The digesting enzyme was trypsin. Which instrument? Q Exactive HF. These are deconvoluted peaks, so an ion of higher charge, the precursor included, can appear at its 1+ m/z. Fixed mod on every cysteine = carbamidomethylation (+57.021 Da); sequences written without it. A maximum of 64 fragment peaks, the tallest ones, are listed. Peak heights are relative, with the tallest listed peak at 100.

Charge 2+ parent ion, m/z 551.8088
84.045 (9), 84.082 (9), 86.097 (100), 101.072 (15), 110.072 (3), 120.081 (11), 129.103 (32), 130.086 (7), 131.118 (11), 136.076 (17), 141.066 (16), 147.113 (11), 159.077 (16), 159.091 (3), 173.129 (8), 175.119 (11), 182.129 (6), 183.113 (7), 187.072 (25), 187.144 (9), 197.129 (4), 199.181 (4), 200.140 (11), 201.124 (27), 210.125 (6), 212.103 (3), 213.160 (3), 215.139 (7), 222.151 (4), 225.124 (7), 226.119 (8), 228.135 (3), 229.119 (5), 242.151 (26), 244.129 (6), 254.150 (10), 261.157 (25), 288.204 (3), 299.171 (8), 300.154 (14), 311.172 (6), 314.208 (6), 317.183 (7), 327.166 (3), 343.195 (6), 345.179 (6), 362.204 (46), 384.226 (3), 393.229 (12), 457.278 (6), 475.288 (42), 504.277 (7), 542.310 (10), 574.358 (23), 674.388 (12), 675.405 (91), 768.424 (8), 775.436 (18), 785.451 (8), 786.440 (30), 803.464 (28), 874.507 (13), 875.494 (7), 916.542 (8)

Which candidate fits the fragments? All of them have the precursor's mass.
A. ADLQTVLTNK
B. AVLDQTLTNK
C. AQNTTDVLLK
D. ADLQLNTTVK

The peptide is ADLQTVLTNK (A). Matched b and y ions: 10 for A, 4 for B, 1 for C and 6 for D.

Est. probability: 99%
Assigned peaks: 86.097: L/I immonium | 675.405: y6+ | 362.204: y3+ | 475.288: y4+ | 129.103: y1-H2O+ | 786.440: y7-NH3+ | 803.464: y7+ | 201.124: internal-TV | 242.151: internal-LQ | 261.157: y2+ | 187.072: b2+ | 574.358: y5+ | 159.077: a2+ | 101.072: Q immonium | 300.154: b3+ | 393.229: y7-H2O++ | 147.113: y1+ | 187.144: internal-LT-CO | 84.082: K-NH3 immonium | 84.045: Q-NH3 immonium | 173.129: internal-TV-CO | 785.451: y7-H2O+ | 916.542: y8+ | 183.113: internal-TV-H2O | 130.086: y1-NH3+ | 215.139: internal-LT | 244.129: y2-NH3+ | 457.278: y4-H2O+ | 345.179: y3-NH3+ | 343.195: internal-LQT | 314.208: internal-TVL | 229.119: internal-DL | 197.129: internal-LT-H2O | 213.160: internal-VL